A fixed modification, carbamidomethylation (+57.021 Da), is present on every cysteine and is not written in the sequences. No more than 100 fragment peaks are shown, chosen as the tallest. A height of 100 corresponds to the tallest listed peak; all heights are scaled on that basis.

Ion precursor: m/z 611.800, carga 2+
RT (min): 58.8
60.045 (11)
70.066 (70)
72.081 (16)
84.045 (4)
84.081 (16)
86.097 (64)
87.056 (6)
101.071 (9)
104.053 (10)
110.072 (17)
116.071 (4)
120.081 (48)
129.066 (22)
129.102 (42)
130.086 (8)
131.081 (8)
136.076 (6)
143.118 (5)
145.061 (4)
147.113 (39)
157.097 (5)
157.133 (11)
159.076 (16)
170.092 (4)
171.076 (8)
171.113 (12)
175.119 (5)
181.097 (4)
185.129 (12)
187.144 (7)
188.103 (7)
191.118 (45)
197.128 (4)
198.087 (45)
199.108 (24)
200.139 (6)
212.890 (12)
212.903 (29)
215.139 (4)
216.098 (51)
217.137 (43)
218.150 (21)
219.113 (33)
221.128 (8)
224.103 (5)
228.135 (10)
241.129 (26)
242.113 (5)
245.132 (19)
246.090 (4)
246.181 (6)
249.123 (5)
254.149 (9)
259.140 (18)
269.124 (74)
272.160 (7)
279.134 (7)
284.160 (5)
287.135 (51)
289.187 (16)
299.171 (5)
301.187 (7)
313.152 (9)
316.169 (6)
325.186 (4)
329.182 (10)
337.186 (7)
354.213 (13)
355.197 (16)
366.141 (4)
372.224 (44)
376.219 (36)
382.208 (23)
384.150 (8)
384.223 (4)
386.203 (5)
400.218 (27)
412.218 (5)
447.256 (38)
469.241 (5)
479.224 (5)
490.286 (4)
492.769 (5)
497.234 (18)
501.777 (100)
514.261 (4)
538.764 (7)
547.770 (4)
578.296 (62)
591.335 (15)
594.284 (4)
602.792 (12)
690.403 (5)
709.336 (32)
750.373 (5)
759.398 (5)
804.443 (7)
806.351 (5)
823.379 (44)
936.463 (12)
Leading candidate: AGSALNMMASAAK
Match confidence: 0.99
Not ruled out: nothing close
Calculated monoisotopic mass: 1221.5846 Da; Matched intensity: 57%; Bonds covered: 11 of 12; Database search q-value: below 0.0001; Source protein: Aconitate hydratase, mitochondrial (CNAG_01137, J9VL89); Protein's organism: Cryptococcus neoformans; Stretches of unproven order: A1-G2
Matched peaks: 269.12 (b4-H2O), 86.10 (L/I immonium), 578.30 (y6), 287.14 (b4), 216.10 (b3), 198.09 (b3-H2O), 372.22 (a5), 823.38 (y8), 129.10 (y1-H2O), 147.11 (y1), 447.26 (y5), 376.22 (y4), 709.34 (y7), 400.22 (b5), 382.21 (b5-H2O), 129.07 (b2), 218.15 (y2), 259.14 (a4), 497.23 (b6-NH3), 84.08 (K-NH3 immonium), 159.08 (int. SA), 289.19 (y3), 185.13 (int. AL), 936.46 (y9), 602.79 (parent-H2O^2), 157.13 (int. AL-CO), 60.05 (S immonium), 228.14 (int. LN), 329.18 (int. GSAL), 104.05 (M immonium), 101.07 (a2), 131.08 (int. SA-CO), 130.09 (y1-NH3), 538.76 (y11-H2O^2), 188.10 (a3), 272.16 (y3-NH3), 200.14 (y2-H2O), 87.06 (N immonium), 299.17 (int. ALN), 386.20 (int. SALN), 806.35 (y8-NH3), 246.09 (int. NM), 145.06 (int. GS), 514.26 (b6), 547.77 (y11^2)

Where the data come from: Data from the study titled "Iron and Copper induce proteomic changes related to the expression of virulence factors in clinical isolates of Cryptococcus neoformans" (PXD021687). organism=Cryptococcus neoformans VNI. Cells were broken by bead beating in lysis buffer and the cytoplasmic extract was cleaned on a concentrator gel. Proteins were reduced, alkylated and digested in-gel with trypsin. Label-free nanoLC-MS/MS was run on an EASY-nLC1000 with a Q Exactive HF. Protein digestion was performed with trypsin. Spectra from Q Exactive HF.